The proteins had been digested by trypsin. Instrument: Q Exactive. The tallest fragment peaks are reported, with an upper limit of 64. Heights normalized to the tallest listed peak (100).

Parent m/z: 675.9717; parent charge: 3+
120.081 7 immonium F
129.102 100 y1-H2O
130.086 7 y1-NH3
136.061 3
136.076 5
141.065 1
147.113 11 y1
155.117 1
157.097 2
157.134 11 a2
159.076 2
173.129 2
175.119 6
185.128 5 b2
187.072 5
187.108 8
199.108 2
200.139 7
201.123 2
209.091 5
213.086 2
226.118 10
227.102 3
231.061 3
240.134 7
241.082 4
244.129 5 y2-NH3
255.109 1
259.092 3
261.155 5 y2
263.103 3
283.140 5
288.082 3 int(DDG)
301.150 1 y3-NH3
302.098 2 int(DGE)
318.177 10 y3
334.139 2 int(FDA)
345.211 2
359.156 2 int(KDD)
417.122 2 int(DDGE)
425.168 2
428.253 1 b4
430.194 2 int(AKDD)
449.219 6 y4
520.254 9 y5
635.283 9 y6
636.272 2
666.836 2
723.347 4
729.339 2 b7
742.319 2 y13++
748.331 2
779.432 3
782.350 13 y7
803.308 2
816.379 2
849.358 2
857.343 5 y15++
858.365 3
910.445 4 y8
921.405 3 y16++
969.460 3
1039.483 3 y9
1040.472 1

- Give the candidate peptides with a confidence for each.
  LAKDDGEEEEKFDAMGNK (99%)

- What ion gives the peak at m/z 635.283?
  m/z 635.283 is y6: the last 6 residues (DAMGNK), charge 1+.